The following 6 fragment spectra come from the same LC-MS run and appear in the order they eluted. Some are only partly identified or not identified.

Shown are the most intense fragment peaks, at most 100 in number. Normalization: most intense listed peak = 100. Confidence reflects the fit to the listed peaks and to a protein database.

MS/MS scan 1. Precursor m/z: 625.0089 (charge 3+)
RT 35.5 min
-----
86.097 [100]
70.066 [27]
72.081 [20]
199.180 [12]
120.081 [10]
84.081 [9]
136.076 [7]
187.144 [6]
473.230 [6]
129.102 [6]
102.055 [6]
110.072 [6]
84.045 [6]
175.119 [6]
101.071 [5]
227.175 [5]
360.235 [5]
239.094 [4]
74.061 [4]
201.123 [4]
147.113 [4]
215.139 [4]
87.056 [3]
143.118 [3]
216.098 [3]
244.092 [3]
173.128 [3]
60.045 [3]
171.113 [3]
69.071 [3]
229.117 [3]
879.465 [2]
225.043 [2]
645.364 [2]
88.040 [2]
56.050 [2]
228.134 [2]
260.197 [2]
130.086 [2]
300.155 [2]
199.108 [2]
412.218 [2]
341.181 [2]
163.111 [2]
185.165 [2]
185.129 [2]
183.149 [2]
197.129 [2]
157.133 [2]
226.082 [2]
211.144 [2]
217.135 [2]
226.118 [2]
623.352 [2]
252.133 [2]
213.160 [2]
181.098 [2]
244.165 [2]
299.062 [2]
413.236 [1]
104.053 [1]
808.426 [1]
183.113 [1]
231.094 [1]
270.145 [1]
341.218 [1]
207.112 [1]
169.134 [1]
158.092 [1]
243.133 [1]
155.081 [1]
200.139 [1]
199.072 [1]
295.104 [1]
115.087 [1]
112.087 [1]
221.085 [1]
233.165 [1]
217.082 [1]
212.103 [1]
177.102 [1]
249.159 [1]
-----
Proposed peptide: no confident match

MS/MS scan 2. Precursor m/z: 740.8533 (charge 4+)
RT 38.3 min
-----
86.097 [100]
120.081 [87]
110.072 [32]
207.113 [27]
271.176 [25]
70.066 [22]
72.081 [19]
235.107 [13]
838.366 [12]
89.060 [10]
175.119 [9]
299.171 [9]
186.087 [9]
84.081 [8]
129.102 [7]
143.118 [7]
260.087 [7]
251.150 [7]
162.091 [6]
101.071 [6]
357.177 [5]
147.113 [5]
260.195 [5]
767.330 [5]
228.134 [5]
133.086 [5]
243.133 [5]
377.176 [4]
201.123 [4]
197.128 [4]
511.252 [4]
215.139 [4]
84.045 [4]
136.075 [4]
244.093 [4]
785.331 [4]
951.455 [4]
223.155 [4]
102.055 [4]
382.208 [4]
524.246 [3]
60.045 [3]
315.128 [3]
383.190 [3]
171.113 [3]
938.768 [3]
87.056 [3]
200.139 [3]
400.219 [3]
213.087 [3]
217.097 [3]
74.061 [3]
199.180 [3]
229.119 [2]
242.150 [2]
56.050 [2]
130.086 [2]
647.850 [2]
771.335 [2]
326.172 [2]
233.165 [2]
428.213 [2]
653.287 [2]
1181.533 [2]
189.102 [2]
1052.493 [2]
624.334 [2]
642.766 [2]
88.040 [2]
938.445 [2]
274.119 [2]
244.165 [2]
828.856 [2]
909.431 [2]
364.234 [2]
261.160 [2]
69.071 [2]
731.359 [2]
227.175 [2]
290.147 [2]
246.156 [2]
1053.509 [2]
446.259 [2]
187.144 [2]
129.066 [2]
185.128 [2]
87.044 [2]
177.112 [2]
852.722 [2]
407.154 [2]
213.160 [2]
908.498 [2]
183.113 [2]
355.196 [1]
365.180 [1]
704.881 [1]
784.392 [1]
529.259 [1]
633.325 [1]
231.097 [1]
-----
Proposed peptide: FSGDLDDQTC(pam)REDLHILFSNHGEIK
Assignment confidence: high
Mods: propionamide on C10
Chemical formula: C127H194N36O44S
Mass error: +2.4 ppm
Matched intensity: 60%
Cleavages seen: 8 of 24
Residues the ladder does not order: G3-D4, L5-L14, H15-F18, S19-H21, G22-E23
Peaks accounted for: 86.097 [L/I immonium], 120.081 [F immonium], 110.072 [H immonium], 207.113 [a2], 235.107 [b2], 84.081 [K-NH3 immonium], 129.102 [y1-H2O], 260.087 [int. SGD], 251.150 [int. LH], 101.071 [Q immonium], 147.113 [y1], 260.195 [y2], 243.133 [int. EI], 201.123 [int. DL-CO], 215.139 [int. EI-CO], 84.045 [E-H2O immonium], 244.093 [int. DQ], 223.155 [int. LH-CO], 102.055 [E immonium], 60.045 [S immonium], 938.768 [b24^3+], 87.056 [N immonium], 217.097 [b2-H2O], 74.061 [y1^2+], 199.180 [int. IL-CO], 229.119 [int. DL], 130.086 [y1-NH3], 647.850 [y11^2+], 233.165 [int. LF-CO], 88.040 [D immonium], 938.445 [y24^3+], 274.119 [b3-H2O], 909.431 [y23^3+], 364.234 [int. LHI], 261.160 [int. LF], 227.175 [int. IL], 446.259 [y4], 407.154 [b4], 784.392 [y7]

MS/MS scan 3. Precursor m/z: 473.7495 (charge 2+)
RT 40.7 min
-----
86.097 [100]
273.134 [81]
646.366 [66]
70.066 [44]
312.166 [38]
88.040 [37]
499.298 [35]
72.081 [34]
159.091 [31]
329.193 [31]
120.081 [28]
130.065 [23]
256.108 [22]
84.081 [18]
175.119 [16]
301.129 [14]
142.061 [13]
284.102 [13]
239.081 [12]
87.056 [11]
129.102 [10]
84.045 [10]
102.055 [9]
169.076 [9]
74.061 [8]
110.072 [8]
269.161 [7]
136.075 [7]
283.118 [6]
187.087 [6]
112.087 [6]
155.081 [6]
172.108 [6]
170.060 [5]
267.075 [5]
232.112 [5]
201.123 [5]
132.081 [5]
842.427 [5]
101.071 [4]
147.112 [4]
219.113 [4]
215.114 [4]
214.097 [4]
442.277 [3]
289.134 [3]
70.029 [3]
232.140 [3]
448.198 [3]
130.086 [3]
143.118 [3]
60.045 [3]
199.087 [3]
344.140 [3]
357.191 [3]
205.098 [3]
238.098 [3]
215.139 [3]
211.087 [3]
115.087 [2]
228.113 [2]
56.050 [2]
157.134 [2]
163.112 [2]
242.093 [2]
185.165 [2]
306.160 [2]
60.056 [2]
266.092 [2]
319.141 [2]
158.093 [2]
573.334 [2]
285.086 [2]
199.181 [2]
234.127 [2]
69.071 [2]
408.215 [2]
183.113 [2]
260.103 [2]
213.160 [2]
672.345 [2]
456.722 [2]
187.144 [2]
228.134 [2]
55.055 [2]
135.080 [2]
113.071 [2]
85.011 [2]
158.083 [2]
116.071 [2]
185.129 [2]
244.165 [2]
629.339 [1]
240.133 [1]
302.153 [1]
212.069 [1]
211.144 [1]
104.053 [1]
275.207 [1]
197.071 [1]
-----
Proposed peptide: unidentified

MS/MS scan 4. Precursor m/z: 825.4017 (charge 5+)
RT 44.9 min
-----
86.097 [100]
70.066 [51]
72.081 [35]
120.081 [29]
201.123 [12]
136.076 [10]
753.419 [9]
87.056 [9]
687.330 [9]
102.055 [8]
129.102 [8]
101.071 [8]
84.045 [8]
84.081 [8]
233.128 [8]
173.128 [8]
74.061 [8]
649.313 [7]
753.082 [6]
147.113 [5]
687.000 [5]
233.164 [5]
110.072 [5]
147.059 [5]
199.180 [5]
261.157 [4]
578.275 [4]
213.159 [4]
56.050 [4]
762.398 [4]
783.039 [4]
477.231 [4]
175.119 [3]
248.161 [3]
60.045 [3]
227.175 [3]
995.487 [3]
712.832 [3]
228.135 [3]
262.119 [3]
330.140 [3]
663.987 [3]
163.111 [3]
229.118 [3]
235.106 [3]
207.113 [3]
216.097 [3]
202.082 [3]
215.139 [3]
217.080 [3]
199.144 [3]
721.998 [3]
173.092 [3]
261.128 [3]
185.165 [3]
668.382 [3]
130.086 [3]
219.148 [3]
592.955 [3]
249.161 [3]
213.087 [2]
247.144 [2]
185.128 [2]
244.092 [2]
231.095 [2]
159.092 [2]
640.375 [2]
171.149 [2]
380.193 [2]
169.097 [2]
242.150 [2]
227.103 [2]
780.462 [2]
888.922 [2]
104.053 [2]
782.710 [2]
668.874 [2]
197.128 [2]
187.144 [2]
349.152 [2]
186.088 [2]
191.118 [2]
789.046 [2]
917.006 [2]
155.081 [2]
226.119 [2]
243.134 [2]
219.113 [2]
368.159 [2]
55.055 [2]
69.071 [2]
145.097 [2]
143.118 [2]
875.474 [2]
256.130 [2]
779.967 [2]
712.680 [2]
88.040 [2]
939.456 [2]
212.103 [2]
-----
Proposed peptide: SNTTSKPSHLVDAHTAEVNC(pam)LSFNPYSEFILATGSADK
Assignment confidence: high
Mods: propionamide on C20
Chemical formula: C179H276N48O62S
Mass error: +2.0 ppm
Matched intensity: 72%
Cleavages seen: 10 of 37
Residues the ladder does not order: S1-N2, T3-E17, V18-N19, L21-F29, G34-D37
Peaks accounted for: 86.097 [L/I immonium], 70.066 [P immonium], 72.081 [V immonium], 120.081 [F immonium], 201.123 [int. LS], 136.076 [Y immonium], 87.056 [N immonium], 102.055 [E immonium], 129.102 [y1-H2O], 84.045 [E-H2O immonium], 84.081 [K-NH3 immonium], 173.128 [int. LS-CO], 74.061 [y1^2+], 649.313 [y7], 147.113 [y1], 233.164 [int. FI-CO], 110.072 [H immonium], 199.180 [int. IL-CO], 261.157 [int. FI], 578.275 [y6], 213.159 [int. LV], 762.398 [y8], 477.231 [y5], 60.045 [a1], 227.175 [int. IL], 995.487 [b19^2+], 262.119 [int. FN], 663.987 [b19^3+], 229.118 [int. EV], 235.106 [int. SF], 207.113 [int. SF-CO], 216.097 [int. NT], 202.082 [b2], 217.080 [int. SE], 721.998 [b20^3+], 173.092 [int. TA], 185.165 [int. LV-CO], 130.086 [y1-NH3], 592.955 [b17^3+], 185.128 [int. LA], 888.922 [b17^2+], 349.152 [int. SFN], 155.081 [int. TA-H2O], 145.097 [int. TA-CO], 875.474 [y9], 88.040 [D immonium], 212.103 [int. NP]

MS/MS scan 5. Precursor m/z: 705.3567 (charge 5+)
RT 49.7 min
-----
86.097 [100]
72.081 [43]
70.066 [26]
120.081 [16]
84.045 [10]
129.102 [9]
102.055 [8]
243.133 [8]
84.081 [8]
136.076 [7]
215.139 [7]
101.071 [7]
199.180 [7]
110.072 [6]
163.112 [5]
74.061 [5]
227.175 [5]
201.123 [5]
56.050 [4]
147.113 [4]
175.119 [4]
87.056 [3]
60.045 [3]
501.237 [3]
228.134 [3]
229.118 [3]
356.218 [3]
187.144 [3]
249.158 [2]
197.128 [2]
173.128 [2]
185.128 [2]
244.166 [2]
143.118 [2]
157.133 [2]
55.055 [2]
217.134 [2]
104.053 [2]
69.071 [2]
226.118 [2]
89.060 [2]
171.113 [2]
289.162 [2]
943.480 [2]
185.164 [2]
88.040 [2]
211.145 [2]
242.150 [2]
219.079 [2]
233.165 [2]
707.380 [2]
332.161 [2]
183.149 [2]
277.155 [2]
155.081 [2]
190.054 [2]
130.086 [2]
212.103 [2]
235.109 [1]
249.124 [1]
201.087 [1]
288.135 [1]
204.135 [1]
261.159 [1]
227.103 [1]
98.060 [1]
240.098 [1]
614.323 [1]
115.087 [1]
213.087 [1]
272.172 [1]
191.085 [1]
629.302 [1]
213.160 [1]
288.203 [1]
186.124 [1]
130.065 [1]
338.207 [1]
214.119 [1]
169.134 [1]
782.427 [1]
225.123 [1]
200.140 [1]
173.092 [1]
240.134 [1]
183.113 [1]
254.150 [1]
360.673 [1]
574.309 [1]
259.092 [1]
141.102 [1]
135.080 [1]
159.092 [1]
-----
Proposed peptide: no peptide assigned

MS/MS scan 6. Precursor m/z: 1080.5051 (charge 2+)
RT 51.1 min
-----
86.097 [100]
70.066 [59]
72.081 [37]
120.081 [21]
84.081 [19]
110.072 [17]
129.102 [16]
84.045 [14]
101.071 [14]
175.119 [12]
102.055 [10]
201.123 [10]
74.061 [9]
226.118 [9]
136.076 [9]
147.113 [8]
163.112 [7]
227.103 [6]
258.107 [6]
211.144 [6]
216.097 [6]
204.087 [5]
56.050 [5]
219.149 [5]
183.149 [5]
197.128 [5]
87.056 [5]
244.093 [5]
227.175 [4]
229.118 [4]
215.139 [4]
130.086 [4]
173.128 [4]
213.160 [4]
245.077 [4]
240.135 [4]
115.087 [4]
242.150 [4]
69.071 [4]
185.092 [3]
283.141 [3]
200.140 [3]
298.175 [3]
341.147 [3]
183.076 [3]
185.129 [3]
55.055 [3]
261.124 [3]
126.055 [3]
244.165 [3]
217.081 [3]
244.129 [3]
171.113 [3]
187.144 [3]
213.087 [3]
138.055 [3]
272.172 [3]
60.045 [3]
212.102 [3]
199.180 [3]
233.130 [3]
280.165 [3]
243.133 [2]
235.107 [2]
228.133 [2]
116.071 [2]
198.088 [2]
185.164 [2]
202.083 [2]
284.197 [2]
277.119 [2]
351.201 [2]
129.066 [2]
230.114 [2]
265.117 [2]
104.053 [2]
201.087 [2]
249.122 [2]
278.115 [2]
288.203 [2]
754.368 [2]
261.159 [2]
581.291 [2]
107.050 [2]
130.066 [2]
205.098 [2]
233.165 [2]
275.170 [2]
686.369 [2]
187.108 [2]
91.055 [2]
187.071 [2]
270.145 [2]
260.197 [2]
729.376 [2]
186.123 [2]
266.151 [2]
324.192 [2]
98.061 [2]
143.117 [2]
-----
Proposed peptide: unassigned

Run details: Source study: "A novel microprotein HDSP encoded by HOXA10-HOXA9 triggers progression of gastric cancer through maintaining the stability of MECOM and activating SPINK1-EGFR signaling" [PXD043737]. The biological source of the sample is Homo sapiens. Digestion: trypsin. Which instrument and fragmentation? Q Exactive HF and HCD.